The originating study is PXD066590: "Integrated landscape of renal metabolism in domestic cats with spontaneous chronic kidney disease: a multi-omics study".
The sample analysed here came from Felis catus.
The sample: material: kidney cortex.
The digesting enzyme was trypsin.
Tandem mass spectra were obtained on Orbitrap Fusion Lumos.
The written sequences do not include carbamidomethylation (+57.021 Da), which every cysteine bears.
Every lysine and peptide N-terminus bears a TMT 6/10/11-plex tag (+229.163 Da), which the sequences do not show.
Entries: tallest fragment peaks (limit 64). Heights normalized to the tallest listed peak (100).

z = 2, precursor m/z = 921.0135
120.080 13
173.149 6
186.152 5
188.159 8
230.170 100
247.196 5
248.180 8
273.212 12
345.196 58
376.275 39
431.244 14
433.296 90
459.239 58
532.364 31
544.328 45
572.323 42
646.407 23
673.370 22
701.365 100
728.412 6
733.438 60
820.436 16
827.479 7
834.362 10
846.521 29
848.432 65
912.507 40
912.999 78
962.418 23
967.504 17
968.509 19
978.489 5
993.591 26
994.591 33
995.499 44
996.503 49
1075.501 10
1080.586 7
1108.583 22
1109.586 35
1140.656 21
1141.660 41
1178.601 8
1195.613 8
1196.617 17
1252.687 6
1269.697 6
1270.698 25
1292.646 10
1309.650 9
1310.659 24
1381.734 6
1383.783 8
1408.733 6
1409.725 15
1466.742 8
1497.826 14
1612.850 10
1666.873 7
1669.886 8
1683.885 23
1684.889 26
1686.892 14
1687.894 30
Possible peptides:
1. DNLEFFLSNVGK (99%)
Precursor mass error: -0.7 ppm
Observed mass: 1840.012 Da
Order taken from the database: none
Ion assignments: imm. F 120.080, intact tag 230.170, b1+ 345.196, y1+ 376.275, a2+ 431.244, y2+ 433.296, b2+ 459.239, y3+ 532.364, a3+ 544.328, b3+ 572.323, y4+ 646.407, a4+ 673.370, b4+ 701.365, y5+ 733.438, a5+ 820.436, y6+ 846.521, b5+ 848.432, a6+ 967.504, a6+ isotope 968.509, y7+ 993.591, y7+ isotope 994.591, b6+ 995.499, b6+ isotope 996.503, a7+ 1080.586, b7+ 1108.583, y8+ 1140.656, b8+ 1195.613, y9+ 1269.697, b9+ 1309.650, b10+ 1408.733